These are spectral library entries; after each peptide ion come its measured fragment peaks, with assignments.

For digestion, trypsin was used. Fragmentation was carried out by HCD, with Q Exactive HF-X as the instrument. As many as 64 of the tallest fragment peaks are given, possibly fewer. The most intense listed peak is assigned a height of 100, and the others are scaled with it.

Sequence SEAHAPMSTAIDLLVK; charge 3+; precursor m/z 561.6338
101.072 9
110.073 9 imm. H
115.088 5
120.082 48
127.088 6
129.104 13 y1-18
130.088 8 y1-17
142.088 6
145.099 5
147.115 17 y1
157.135 20
169.100 5
185.131 10
187.110 100
189.089 6 a2
199.183 5
200.106 7
209.106 5
215.105 43
217.082 6 b2
227.106 6
233.167 6
235.122 9
242.153 8
246.184 8 y2
258.146 5
286.143 21
313.191 30
324.662 15
342.208 9
348.666 6
376.224 5
384.228 14
402.183 8
402.248 7
425.185 6 b4
436.748 5
463.257 13
472.354 8 y4
485.268 11
485.771 17
496.219 23 b5
534.297 31
549.253 12
587.383 18 y5
593.271 4 b6
632.852 9
633.351 17
647.382 12
662.337 19
700.468 24 y6
724.317 9 b7
734.431 5
735.418 7
771.508 15 y7
793.334 5 b8-18
794.456 7
803.488 5
872.567 6
888.438 9
969.530 19
970.532 33
1035.502 6
1154.660 5
How sure: strong, 90%

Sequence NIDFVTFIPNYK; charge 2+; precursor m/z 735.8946
120.082 8 imm. F
141.104 4
147.115 3 y1
155.120 6
157.136 8
175.121 5
183.115 9 int(VT-18)
185.131 8
187.146 5
199.183 45
200.142 81 a2
201.125 3 int(VT)
211.111 3 b2-17
212.105 7 int(PN)
215.142 3
219.152 2
227.178 40
228.137 38 b2
228.178 6
235.110 3 int(DF-28)
242.152 4
249.127 2 int(TF)
262.154 8
263.106 6 int(DF)
298.216 57
300.920 4
309.112 3
310.180 9 y2
325.155 3 b3-18
326.137 5 b3-17
330.185 4
343.165 33 b3
362.172 3
371.197 2
375.169 7 int(PNY)
375.243 5
383.306 12
411.301 17
424.223 4 y3
445.213 5
448.264 3
462.238 4 a4
463.225 3 int(DFVT)
464.743 3
490.236 8 b4
503.303 7
504.245 6
521.278 100 y4
530.290 3
589.307 3 b5
592.285 7
610.294 3
634.363 12 y5
689.381 15
781.433 8 y6
818.426 15
882.482 27 y7
929.460 4
946.485 35
981.553 13 y8
1059.571 41
1128.623 6 y9
1172.656 13
1243.677 41
How sure: very strong, 99%

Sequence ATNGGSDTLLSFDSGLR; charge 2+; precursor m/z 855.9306
100.077 4
145.099 8 a2
155.083 10 b2-18
172.074 11 int(NG)
173.094 13 b2
175.121 14 y1
216.101 5 int(TN)
226.085 3
229.096 5 int(NGG)
257.091 6
269.128 9 b3-18
273.123 4 int(TNG)
287.138 4 b3
300.914 3
300.956 3
313.118 4
316.129 3 int(NGGS)
344.161 8 b4
345.230 6 y3
348.127 5
366.147 5
383.173 3 b5-18
384.156 5 b5-17
431.159 5
432.262 40 y4
453.179 5
497.169 6
515.179 6
532.203 4
547.290 20 y5
568.207 3
586.221 3 b7-17
602.335 4
603.243 5 b7
610.256 6
628.265 4
651.244 3
666.336 7
669.263 5
686.285 4 b8-18
687.270 4 b8-17
694.361 28 y6
711.304 3
729.322 3
764.348 5
781.393 100 y7
799.376 7 b9-18
800.362 6
817.382 6 b9
838.413 4
847.422 4 p-17^2
894.479 82 y8
913.446 3 b10-17
956.460 3
968.558 4
1007.564 34 y9
1023.515 4
1108.612 26 y10
1223.639 21 y11
1225.635 4
1310.679 16 y12
1367.704 15 y13
1424.718 21 y14
1538.774 5 y15
How sure: very strong, 99%

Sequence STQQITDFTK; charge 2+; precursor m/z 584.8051
101.073 54 imm. Q
102.057 12
116.072 24
120.083 47 imm. F
129.068 16
129.104 34 y1-18
130.088 13 y1-17
143.084 21
146.094 7
147.115 28 y1
161.094 28 a2
171.079 31 b2-18
186.090 10
186.126 26
189.089 26 b2
199.183 100
203.124 18
212.106 9
214.121 11
227.178 41
230.116 8
230.153 7 y2-18
240.101 22
244.169 11
248.164 40 y2
257.128 27
261.159 21
299.139 18 b3-18
325.191 9
395.235 27 y3
431.240 14
445.210 11 b4
473.245 10
475.294 18
481.757 41 y8-18^2
502.285 9
510.263 23 y4
557.372 34
559.293 17
567.284 10
573.319 17
576.313 8
606.333 10
611.311 71 y5
668.407 9
687.353 13
720.379 17
724.398 54 y6
783.455 15
791.417 19
804.463 9
816.395 20
834.446 10 y7-18
835.434 25 y7-17
852.457 33 y7
854.497 9
870.515 17
938.485 15
939.465 10
941.555 62
955.544 24
963.490 28 y8-17
964.482 8
980.517 16 y8
How sure: very strong, 99%

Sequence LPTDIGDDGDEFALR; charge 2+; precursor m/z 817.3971
121.606 1
129.104 1
139.023 1
147.115 2
171.115 3
175.121 5 y1
183.152 8 a2
199.110 4
201.126 7
202.056 2
211.147 7 b2
217.084 1
229.121 6
242.153 1
270.148 1
288.206 1 y2
296.128 3 int(PTD-18)
300.955 1
312.195 3 b3
314.139 14 int(PTD)
359.244 2 y3
367.083 5
381.180 3
399.190 5
399.233 3
409.213 1 b4-18
427.224 18 b4
484.254 3
498.261 5
506.315 3 y4
512.315 7 a5
516.273 2
540.309 5 b5
567.147 45
568.133 100
570.130 9
572.125 2
585.308 1
599.273 1 int(PTDIGD)
635.357 5 y5
696.855 1
703.831 1
712.352 1
748.370 1
750.384 1 y6
751.848 2 y14-18^2
760.856 14 y14^2
807.411 7 y7
808.894 3
835.399 5
922.439 6 y8
941.023 2
948.496 2
1005.513 9
1037.467 4 y9
1068.557 2
1094.488 27 y10
1118.598 8
1149.612 1
1207.572 7 y11
1217.677 2
1322.603 6 y12
1392.699 2
1423.654 8 y13
How sure: very strong, 99%